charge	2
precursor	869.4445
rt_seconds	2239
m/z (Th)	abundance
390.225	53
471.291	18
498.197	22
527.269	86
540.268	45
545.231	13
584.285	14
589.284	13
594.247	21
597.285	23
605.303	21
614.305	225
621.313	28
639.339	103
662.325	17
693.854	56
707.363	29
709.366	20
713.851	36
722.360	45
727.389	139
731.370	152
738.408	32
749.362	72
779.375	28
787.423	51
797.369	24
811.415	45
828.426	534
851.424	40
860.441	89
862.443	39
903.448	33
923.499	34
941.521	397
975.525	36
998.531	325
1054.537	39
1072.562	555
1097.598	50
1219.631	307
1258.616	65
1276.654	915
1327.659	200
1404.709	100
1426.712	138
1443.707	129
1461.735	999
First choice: YIGQGFMITLSHTNR
P(correct): 99%
Mods: none; Explained intensity: 64%; Cleavages seen: 9 of 14; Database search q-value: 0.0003; Source protein: NAD(P)H-quinone oxidoreductase subunit I, chloroplastic (ndhI, P56755); Position in protein: 21-35; Neutral mass: 1736.874 Da; Residues whose order the peaks leave open: Y1-I2, I8-T9, H12-R15
Interpreted peaks:
y4: 527.269
y5: 614.305
y6: 727.389
y8: 941.521
y9: 1072.562
y10: 1219.631
y11: 1276.654
y12: 1404.709
y13: 1461.735
y13²⁺: 731.370
b7: 797.369
y7-NH3: 811.415
y12-H2O²⁺: 693.854
y13-H2O²⁺: 722.360
p-H2O²⁺: 860.441

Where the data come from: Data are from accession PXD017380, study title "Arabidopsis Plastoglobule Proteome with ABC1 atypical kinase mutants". The sample was obtained from Arabidopsis thaliana. The sample: strain: Col-0; time: 2.5 weeks growth; medium: soil, 16 hour photoperiod. The protease here was trypsin. Acquisition instrument: Q Exactive.